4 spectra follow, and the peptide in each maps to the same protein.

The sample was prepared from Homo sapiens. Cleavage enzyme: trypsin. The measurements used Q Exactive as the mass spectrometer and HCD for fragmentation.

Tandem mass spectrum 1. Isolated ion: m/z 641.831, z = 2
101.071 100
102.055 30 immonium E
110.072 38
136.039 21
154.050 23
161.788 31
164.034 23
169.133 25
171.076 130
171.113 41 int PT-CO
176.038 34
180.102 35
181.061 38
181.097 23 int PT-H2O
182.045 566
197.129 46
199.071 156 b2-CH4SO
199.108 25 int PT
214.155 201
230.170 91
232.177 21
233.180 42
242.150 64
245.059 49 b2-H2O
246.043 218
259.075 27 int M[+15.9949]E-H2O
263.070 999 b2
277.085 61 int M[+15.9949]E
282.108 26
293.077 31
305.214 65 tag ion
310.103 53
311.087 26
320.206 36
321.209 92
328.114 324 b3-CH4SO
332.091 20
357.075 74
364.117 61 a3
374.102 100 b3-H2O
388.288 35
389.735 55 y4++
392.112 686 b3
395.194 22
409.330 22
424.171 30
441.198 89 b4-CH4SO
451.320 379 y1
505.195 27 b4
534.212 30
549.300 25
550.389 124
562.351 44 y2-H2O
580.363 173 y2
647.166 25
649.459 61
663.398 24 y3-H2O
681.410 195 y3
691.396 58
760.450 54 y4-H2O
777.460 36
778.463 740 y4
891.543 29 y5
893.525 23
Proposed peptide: DM[+15.9949]ELPTEK[+304.2071] - 99%

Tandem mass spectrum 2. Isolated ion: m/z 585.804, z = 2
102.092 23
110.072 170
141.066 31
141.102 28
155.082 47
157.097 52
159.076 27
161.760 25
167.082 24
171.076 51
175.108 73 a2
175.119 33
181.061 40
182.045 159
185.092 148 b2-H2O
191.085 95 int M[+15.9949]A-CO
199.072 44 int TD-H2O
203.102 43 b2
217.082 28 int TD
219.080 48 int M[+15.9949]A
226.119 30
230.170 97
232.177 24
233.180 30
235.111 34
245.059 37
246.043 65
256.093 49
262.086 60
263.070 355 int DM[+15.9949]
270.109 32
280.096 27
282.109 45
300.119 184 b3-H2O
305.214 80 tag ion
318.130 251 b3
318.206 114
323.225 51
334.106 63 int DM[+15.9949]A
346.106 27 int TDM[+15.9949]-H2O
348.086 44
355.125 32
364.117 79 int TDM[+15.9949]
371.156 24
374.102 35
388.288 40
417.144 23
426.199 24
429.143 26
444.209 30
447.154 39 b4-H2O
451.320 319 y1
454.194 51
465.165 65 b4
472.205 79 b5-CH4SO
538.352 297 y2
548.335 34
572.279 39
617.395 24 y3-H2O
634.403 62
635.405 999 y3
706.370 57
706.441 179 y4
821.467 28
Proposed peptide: TTDM[+15.9949]APSK[+304.2071] - 99%

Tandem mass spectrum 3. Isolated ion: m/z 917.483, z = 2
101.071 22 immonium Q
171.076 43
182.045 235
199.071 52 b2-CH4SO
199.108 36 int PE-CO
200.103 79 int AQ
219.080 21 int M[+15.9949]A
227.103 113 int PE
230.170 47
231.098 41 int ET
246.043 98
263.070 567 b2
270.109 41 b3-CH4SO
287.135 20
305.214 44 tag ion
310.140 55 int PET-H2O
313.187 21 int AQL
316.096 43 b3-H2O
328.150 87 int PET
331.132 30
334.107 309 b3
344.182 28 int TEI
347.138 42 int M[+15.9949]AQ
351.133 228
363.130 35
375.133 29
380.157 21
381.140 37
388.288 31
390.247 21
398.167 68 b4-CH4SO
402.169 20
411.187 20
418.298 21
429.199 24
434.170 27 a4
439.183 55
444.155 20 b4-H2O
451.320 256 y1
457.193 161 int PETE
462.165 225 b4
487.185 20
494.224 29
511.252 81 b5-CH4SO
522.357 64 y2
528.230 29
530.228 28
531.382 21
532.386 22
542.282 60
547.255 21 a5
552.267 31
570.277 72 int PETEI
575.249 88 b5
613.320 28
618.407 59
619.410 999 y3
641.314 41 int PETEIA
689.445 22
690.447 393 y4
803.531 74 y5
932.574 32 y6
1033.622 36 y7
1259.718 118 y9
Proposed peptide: DM[+15.9949]AQLPETEIAPAK[+304.2071] - 99%

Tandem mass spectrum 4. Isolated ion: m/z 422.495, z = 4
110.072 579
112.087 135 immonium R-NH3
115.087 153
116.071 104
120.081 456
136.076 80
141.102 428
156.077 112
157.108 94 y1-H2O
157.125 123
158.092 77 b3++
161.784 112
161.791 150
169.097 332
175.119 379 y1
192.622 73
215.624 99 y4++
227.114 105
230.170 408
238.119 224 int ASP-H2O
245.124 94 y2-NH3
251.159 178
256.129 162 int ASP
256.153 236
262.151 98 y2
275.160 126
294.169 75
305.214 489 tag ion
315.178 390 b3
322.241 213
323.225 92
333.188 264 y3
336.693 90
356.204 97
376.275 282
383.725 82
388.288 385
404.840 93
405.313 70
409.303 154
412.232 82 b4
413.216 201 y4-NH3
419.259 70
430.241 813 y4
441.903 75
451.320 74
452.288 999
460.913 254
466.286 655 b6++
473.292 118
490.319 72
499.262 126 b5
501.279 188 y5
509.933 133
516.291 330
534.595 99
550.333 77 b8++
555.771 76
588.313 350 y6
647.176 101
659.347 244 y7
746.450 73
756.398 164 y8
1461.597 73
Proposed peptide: RASPSK[+304.2071]PASAPASR - 99%

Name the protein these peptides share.
Microtubule-associated protein 4 (MAP4, P27816).

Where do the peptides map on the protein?
TTDMAPSK (247-254), DMELPTEK (305-312), DMAQLPETEIAPAK (477-490), RASPSKPASAPASR (785-798).

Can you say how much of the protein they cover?
The protein has 1152 residues and they cover 44 of them (4%).